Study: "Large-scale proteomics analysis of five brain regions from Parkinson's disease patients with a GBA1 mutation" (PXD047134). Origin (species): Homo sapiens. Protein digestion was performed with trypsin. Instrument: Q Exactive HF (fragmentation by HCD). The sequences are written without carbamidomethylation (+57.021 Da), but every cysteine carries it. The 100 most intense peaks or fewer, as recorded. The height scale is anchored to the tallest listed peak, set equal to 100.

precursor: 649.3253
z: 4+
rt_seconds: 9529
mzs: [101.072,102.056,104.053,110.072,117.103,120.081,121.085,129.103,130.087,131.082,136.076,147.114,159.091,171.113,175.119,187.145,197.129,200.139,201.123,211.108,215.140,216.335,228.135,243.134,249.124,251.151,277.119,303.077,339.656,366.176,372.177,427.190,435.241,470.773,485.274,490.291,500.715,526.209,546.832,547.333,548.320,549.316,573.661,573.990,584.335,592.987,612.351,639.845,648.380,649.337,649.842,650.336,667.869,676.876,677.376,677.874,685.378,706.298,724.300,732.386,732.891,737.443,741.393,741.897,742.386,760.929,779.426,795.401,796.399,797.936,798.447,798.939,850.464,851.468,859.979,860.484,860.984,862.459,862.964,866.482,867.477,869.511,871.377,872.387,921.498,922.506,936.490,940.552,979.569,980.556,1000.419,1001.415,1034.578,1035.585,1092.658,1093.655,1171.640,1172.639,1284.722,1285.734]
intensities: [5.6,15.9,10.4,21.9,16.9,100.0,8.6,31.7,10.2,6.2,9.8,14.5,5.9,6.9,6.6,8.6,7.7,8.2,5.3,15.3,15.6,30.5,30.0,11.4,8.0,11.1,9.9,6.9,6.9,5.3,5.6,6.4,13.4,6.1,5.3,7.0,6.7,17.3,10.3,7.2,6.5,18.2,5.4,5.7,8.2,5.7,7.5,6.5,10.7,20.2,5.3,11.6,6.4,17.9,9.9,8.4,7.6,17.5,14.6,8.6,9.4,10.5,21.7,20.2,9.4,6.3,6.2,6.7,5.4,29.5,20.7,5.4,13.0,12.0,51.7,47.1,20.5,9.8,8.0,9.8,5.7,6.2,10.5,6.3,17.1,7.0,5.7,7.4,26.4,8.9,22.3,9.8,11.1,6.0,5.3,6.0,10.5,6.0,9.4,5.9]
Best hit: LHCDPTFELEEMILESRPLHK
ID confidence: very strong, 99%
Mods: only the fixed ones | Molecular formula: C114H180N30O35S2 | Theoretical neutral mass: 2593.2669 Da | Mass error: +2.0 ppm | Matched intensity: 50% | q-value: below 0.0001 | Taxon: Homo sapiens | Neutral mass: 2593.272 Da | Order not shown by the fragments: L1-H2, C3-D4, P5-T6, S16-H20
Fragment matches: 120.081 -> imm(F); 129.103 -> y1-H2O; 797.936 -> y13++; 979.569 -> y8; 1000.419 -> b8; 110.072 -> imm(H); 741.393 -> y12++; 741.897 -> y12++ 13C; 676.876 -> y11++; 706.298 -> b6-H2O; 526.209 -> b4; 102.056 -> imm(E); 215.140 -> internal EL-CO; 724.300 -> b6; 147.114 -> y1; 243.134 -> internal EL; 251.151 -> b2; 737.443 -> y6; 871.377 -> b7; 104.053 -> imm(M); 546.832 -> y9++; 130.087 -> y1-NH3; 277.119 -> internal FE; 677.376 -> y11++ 13C; 866.482 -> y7; 862.459 -> y14++; 1001.415 -> b8 13C; 732.891 -> y12-NH3++; 732.386 -> y12-H2O++; 121.085 -> imm(F) 13C; 677.874 -> y11++ 13C2; 249.124 -> internal TF; 862.964 -> y14++ 13C; 612.351 -> y10++; 547.333 -> y9++ 13C; 490.291 -> y8++; 500.715 -> b8++; 427.190 -> b7-H2O++; 667.869 -> y11-H2O++; 872.387 -> b7 13C; 1093.655 -> y9 13C; 372.177 -> internal ELE; 1092.658 -> y9
Apparently also in the isolation window: VQPTHVIHLAAMVGGLFR, charge 3, m/z 649.37; its peaks: 175.119 -> y1; 228.135 -> b2; 549.316 -> y5; 648.380 -> y6; 779.426 -> y7; 850.464 -> y8; 921.498 -> y9; 1034.578 -> y10; 1171.640 -> y11; 1284.722 -> y12